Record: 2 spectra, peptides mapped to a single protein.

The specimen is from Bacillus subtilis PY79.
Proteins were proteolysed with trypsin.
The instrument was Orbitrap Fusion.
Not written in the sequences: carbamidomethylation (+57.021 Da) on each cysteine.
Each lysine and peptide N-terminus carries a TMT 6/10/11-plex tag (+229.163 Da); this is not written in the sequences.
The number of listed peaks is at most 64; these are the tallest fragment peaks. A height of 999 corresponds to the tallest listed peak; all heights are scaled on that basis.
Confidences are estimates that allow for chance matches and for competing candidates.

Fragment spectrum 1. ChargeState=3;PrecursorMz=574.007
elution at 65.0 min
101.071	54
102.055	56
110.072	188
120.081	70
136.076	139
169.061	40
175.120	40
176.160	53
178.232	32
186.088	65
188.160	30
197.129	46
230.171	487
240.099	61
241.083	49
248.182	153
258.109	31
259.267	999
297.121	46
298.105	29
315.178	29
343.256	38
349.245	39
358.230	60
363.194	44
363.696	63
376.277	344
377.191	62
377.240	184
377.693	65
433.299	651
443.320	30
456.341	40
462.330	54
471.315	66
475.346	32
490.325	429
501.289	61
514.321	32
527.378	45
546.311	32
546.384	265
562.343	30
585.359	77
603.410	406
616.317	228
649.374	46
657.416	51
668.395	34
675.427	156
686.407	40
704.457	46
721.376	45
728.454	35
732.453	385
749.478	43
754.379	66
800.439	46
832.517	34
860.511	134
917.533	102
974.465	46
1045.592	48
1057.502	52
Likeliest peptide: FIIEQGQEIGK [0.99]
Annotation:
433.30 y2
230.17 whole tag
490.33 b2
603.41 b3
732.45 b4
376.28 y1
546.38 y3
377.24 b1
675.43 y4
860.51 b5
917.53 b6
120.08 immonium F
186.09 internal QG
240.10 internal EQ-H2O
102.06 immonium E
462.33 a2
101.07 immonium Q
657.42 y4-H2O
1045.59 b7
704.46 a4
349.25 a1
832.52 a5
258.11 internal EQ

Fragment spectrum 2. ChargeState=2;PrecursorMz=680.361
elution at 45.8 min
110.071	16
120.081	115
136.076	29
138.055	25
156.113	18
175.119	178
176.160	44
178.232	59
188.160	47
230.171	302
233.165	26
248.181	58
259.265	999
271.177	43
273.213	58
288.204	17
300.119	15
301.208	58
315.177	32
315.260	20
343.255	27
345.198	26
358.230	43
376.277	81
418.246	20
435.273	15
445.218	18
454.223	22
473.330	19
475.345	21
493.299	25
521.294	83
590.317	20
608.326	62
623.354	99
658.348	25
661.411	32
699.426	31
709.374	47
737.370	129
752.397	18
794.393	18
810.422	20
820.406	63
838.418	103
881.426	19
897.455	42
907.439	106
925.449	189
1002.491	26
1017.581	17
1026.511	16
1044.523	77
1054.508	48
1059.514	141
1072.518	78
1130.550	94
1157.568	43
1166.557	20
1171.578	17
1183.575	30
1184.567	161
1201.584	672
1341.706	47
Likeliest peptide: AGYSETSFIR [0.99]
Annotation:
230.17 whole tag
925.45 b7
175.12 y1
1059.51 y9
737.37 b5
120.08 immonium F
907.44 b7-H2O
838.42 b6
623.35 y5
521.29 b3
1072.52 b8
1044.52 a8
820.41 b6-H2O
608.33 b4
273.21 a1
301.21 b1
1054.51 b8-H2O
709.37 a5
271.18 y2-NH3
358.23 b2
897.46 a7
136.08 immonium Y
1002.49 y8
493.30 a3
590.32 b4-H2O
810.42 a6
418.25 y3-NH3
752.40 y6
288.20 y2
435.27 y3

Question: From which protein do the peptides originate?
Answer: Uncharacterized isomerase YfhB (yfhB, O31570).

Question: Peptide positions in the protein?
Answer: AGYSETSFIR (43-52), FIIEQGQEIGK (250-260).

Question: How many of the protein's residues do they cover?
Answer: In residues: 21 of 293, or 7%.